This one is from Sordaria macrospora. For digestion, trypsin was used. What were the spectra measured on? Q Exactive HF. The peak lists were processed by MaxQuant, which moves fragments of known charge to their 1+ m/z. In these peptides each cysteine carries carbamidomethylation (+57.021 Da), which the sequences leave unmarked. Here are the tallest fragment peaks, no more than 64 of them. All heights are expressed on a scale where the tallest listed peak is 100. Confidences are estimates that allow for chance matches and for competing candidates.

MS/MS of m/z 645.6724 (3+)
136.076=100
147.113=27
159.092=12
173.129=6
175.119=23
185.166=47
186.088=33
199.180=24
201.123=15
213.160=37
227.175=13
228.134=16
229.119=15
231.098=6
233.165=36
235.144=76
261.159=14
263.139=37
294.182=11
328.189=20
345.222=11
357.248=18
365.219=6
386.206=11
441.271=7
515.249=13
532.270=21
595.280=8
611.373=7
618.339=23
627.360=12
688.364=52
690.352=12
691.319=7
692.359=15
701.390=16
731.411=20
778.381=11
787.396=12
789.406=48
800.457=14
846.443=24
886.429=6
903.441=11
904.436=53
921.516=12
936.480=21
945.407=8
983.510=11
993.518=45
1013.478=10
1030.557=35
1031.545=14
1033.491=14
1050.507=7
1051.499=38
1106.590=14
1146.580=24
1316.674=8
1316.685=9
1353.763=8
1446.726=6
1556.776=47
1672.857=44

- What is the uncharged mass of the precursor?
  The m/z less the proton mass (1.00728), all multiplied by 3, is 1933.995 Da.

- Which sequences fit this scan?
  VYVQEGIYDKFVEAFK (probable)

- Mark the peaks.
  136.076 = imm(Y), 147.113 = y1, 235.144 = a2, 263.139 = b2, 294.182 = y2, 365.219 = y3, 787.396 = y13 2+, 789.406 = b7, 886.429 = b15-NH3 2+, 983.510 = y8, 1146.580 = y9, 1316.685 = y11, 1556.776 = y13-NH3, 1672.857 = y14

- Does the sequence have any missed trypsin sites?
  The sequence shows 1: after K10.

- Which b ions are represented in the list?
  b2 and b7.

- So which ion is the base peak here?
  m/z 136.076 is assigned as imm(Y), that is, the immonium ion of tyrosine.

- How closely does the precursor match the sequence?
  Calculated m/z 645.6681 implies an error of +6.6 ppm.